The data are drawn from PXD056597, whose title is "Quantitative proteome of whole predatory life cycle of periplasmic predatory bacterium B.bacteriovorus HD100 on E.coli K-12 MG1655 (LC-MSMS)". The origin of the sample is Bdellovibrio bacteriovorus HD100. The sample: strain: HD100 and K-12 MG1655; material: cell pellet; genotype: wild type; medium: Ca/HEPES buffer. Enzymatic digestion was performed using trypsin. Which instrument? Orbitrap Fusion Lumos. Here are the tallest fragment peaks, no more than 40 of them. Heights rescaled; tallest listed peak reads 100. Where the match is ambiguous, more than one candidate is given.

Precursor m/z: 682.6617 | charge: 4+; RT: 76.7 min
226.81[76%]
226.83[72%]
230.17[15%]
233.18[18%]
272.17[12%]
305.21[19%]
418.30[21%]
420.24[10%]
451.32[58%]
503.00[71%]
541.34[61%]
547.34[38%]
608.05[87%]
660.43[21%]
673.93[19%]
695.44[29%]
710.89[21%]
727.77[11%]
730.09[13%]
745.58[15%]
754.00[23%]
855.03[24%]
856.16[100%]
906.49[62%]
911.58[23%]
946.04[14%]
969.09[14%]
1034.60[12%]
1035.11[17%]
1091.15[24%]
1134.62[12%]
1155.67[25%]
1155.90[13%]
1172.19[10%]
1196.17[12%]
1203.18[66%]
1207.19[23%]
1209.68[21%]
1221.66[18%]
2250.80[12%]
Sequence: (tmtpro)-LELMDISDTK(tmtpro)K(tmtpro)PGVLR
P(correct): 0.99
Other possibilities: none in contention
Molecular formula: C103[13C]21H214N24[15N]6O34S; Calculated mass: 2726.6186 Da; Matched intensity: 46%; Organism: Bdellovibrio bacteriovorus; Observed mass: 2726.618 Da
Matched peaks:
305.21: whole tag
418.30: b1
503.00: y8 3+
541.34: y5
547.34: b2
608.05: y11 3+
660.43: b3
727.77: y14 3+
754.00: y8 2+
855.03: y10 2+
906.49: b5
911.58: y11 2+
969.09: y12 2+
1034.60: y13 2+
1035.11: y13 2+ iso1
1091.15: y14 2+
1155.67: y15 2+